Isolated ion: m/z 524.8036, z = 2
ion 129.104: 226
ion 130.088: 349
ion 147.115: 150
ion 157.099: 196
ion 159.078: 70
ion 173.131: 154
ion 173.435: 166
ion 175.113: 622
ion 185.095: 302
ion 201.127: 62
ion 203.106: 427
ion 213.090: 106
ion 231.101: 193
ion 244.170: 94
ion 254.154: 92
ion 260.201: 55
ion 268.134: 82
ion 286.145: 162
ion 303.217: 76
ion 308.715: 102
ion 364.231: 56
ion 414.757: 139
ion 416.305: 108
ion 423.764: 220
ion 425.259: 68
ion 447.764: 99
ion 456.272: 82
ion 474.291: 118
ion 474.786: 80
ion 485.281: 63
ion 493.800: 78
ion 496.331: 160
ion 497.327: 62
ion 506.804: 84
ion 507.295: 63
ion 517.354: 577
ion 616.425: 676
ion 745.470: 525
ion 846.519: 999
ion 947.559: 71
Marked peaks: 846.52 is y7; 616.43 is y5; 175.11 is a2; 517.35 is y4; 745.47 is y6; 203.11 is b2; 185.10 is b2-H2O; 423.76 is y7++; 231.10 is TE internal; 286.15 is b3-H2O; 173.13 is VT-CO internal; 414.76 is y7-H2O++; 474.29 is y8++; 416.31 is y3; 213.09 is TE-H2O internal; 308.72 is y5++; 303.22 is y2; 947.56 is y8; 201.13 is VT internal; 364.23 is y6-H2O++
Possible identities:
* TTTEVTLKR (0.99)
Monoisotopic mass: 1047.5924 Da
Error: +0.2 ppm
Explained intensity: 71%
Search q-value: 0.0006
Neutral mass: 1047.593 Da
Residues the ladder does not order: K8-R9

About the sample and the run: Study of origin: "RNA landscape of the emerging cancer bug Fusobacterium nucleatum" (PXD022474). Taxonomy: Fusobacterium nucleatum subsp. nucleatum ATCC 23726. Experimental condition: strain: ATCC 23726. enzyme=trypsin. Peptides were fragmented with HCD and the spectra were recorded on Orbitrap Fusion.